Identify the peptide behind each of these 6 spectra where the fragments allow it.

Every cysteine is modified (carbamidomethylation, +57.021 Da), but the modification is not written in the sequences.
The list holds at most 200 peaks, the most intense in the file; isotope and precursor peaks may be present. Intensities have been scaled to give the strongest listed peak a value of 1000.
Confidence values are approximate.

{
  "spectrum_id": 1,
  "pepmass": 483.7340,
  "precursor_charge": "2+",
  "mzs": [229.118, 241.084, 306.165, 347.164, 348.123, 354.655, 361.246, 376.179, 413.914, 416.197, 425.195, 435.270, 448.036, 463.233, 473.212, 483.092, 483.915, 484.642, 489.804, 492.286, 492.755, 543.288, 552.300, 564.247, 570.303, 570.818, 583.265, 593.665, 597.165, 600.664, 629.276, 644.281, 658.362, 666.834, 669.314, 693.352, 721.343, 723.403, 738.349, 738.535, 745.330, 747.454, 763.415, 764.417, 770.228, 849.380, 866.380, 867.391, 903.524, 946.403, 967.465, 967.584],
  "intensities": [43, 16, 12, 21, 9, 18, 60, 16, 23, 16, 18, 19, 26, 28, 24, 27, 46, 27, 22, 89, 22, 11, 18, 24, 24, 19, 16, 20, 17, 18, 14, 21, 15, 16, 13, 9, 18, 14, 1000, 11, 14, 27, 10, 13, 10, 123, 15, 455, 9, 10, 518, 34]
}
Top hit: VEDMMK(+86.04)K (prob. 65%); VEDMMKK(+86.04) (prob. 25%)
The fragments leave the site open.
Peaks accounted for, taking the likeliest candidate: 229.118 b2, 361.246 y2, 425.195 y6-H2O 2+, 492.286 y3, 738.349 y5, 849.380 y6-H2O, 867.391 y6

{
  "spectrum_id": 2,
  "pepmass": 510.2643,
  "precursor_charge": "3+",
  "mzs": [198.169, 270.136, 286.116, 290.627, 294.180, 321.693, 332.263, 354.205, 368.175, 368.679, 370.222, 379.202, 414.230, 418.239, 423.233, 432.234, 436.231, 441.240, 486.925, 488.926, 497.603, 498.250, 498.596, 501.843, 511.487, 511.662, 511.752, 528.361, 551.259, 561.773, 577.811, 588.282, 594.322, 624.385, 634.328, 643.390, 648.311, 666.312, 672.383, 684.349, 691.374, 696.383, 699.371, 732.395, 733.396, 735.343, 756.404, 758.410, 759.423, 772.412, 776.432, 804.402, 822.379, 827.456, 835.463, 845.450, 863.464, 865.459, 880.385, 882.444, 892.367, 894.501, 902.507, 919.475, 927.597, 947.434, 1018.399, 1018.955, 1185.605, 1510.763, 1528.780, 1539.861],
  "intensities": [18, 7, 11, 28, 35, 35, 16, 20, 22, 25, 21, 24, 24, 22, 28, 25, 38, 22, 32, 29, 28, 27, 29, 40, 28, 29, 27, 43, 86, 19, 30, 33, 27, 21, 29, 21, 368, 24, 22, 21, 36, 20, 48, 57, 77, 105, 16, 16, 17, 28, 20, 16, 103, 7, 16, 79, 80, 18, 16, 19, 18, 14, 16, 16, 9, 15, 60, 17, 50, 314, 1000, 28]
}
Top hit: EK(+86.04)LHLSSPDNFR (prob. 90%)
Peaks accounted for: 354.205 b5 2+, 368.175 y6 2+, 432.234 b7-H2O 2+, 436.231 y3, 441.240 b7 2+, 551.259 y4, 594.322 b4, 648.311 y5, 735.343 y6, 776.432 b6-H2O, 822.379 y7, 863.464 b7-H2O, 1185.605 y10, 1528.780 precursor

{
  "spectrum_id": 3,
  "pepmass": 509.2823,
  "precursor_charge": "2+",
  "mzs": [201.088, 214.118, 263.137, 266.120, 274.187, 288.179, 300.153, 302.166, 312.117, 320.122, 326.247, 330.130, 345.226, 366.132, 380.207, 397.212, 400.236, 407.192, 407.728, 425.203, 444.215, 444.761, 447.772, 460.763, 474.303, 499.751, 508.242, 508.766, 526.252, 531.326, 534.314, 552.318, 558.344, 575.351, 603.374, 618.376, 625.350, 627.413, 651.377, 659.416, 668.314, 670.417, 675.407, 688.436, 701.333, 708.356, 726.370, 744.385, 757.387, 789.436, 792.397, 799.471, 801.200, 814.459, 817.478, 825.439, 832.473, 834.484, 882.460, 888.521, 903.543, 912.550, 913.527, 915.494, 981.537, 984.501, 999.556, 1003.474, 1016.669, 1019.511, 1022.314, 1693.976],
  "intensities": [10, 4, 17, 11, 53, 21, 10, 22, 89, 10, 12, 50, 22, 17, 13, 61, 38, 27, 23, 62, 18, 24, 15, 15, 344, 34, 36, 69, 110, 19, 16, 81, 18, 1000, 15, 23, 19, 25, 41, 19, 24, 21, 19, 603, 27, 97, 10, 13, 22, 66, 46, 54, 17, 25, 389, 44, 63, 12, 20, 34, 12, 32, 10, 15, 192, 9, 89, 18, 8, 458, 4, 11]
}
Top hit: EAELTK(+72.02)VR (prob. 75%); none of these (prob. 25%)
Peaks accounted for: 201.088 b2, 274.187 y2, 288.179 y4 2+, 312.117 b3-H2O, 330.130 b3, 400.236 y6-H2O 2+, 425.203 b4-H2O, 444.761 y7 2+, 474.303 y3, 526.252 b5-H2O, 575.351 y4, 688.436 y5, 726.370 b6-H2O, 799.471 y6-H2O, 817.478 y6, 825.439 b7-H2O, 888.521 y7

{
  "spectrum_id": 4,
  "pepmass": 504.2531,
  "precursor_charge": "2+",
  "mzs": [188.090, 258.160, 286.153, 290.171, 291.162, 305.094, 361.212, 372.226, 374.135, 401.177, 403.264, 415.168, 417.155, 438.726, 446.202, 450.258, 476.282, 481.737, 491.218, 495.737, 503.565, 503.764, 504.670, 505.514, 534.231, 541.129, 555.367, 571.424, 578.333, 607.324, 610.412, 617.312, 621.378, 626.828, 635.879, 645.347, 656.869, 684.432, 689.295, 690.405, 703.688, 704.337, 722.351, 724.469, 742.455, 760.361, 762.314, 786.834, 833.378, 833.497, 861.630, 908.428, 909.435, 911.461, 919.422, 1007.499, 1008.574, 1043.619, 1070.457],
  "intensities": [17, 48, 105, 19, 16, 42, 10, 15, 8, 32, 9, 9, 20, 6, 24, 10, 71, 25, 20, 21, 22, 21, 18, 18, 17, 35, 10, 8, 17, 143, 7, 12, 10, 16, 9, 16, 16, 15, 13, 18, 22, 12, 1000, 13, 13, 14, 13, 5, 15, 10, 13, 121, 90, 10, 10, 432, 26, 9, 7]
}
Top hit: VWDMSK(+86.04)R (prob. 90%)
Peaks accounted for: 258.160 a2, 286.153 b2, 372.226 y2-NH3, 401.177 b3, 446.202 y6-NH3 2+, 476.282 y3, 495.737 precursor-NH3 2+, 607.324 y4, 704.337 y5-H2O, 722.351 y5, 833.378 b6, 908.428 y6, 909.435 y6 iso1, 1007.499 precursor

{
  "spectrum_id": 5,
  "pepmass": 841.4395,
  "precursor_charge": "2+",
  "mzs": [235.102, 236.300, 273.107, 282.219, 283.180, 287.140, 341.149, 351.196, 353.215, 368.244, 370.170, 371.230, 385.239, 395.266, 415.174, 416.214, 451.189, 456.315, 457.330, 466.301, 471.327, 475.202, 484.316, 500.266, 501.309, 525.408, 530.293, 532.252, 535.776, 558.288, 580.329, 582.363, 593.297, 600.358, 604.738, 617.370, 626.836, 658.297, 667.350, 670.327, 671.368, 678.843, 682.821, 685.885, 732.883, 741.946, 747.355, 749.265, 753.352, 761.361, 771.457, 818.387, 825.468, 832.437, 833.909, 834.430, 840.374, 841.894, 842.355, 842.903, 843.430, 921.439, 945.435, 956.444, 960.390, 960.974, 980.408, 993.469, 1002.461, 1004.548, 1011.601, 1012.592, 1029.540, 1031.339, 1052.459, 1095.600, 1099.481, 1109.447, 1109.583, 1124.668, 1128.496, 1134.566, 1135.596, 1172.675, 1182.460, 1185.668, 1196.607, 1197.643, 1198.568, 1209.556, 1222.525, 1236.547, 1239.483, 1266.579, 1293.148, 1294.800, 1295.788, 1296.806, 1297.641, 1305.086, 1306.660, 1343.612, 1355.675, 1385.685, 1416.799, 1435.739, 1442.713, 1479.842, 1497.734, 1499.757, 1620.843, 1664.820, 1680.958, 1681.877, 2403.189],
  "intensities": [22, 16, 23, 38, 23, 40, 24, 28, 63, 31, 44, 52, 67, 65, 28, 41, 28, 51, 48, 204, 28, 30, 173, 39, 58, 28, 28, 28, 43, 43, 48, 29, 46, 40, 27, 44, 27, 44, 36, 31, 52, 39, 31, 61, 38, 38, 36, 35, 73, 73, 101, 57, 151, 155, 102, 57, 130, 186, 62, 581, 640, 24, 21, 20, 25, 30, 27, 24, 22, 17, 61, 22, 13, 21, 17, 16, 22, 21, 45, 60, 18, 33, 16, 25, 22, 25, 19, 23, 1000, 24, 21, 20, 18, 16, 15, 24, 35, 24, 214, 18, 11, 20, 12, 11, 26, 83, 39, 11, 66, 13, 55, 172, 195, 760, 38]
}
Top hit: no reliable match

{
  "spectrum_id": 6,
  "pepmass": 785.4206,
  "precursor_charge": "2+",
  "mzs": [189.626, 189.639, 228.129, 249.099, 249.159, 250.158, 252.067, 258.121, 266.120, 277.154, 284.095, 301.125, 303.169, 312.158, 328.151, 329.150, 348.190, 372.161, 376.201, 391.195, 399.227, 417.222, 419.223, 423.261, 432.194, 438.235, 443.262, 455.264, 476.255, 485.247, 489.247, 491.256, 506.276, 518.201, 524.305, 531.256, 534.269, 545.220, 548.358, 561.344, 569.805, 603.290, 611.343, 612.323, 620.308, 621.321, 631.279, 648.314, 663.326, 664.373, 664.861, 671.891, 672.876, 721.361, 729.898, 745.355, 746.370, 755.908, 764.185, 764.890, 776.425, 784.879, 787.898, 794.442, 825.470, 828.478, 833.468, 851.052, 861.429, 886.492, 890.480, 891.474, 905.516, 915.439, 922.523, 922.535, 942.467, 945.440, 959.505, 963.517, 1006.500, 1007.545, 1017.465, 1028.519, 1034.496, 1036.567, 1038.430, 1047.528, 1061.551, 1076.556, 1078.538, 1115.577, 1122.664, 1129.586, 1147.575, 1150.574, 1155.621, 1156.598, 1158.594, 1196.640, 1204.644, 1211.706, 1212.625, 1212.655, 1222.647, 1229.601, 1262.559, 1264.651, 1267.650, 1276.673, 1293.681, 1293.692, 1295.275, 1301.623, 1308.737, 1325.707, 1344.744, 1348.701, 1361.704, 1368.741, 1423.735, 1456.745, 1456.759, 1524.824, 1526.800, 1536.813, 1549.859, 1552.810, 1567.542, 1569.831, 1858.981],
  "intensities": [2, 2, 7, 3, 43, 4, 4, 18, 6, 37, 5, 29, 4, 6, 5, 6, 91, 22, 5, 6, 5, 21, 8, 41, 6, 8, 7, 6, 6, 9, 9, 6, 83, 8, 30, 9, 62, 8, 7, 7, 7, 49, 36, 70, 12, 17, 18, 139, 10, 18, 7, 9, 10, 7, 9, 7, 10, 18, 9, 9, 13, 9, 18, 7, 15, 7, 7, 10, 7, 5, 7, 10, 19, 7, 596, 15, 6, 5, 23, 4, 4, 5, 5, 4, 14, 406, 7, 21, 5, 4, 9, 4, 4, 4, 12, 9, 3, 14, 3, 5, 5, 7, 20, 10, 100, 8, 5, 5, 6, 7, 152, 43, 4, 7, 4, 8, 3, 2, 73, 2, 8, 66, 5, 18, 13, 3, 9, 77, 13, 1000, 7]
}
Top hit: LYAWNPK(+86.04)STYIK (prob. 90%)
Peaks accounted for: 249.159 a2, 277.154 b2, 348.190 b3, 423.261 y3, 506.276 a4, 524.305 y4, 534.269 b4, 611.343 y5, 631.279 b5-NH3, 648.314 b5, 825.470 y6, 922.523 y7, 942.467 b7-NH3, 959.505 b7, 1028.519 b8-H2O, 1036.567 y8, 1147.575 b9, 1204.644 y9-H2O, 1222.647 y9, 1293.681 y10, 1423.735 b11, 1456.745 y11, 1569.831 precursor

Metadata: The specimen is from Mus musculus. The digesting enzyme was trypsin. The instrument in this experiment was timsTOF Pro. Fragment peaks have been charge-reduced to 1+ wherever their charge could be determined.